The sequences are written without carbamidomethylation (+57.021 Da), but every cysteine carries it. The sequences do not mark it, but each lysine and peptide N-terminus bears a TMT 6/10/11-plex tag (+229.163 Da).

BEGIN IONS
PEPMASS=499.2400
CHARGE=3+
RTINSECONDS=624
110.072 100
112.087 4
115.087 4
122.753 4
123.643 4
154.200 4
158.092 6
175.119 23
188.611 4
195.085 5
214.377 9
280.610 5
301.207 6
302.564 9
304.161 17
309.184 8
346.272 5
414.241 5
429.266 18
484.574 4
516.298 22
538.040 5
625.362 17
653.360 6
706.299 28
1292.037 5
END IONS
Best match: AQSHHGSEEER
Confidence in the match: very likely
Other candidates: none close
Modifications: only the fixed ones
Formula: C57[13C]4H95N20[15N]O23
Monoisotopic mass: 1494.7014 Da
Share of listed intensity explained: 75%
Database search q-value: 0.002
Protein's organism: Mus musculus
Order not fixed by the main ion series: G6-E9
What each peak is:
110.072 immonium H
112.087 immonium R-NH3
158.092 y1-NH3
175.119 y1
301.207 b1
304.161 y2
429.266 b2
516.298 b3
625.362 a4
653.360 b4
706.299 y6

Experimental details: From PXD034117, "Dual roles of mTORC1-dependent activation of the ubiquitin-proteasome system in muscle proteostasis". The sample originates from Mus musculus. Conditions of this sample: material: skeletal muscle. Protease used: trypsin. MS/MS acquired on Q Exactive HF.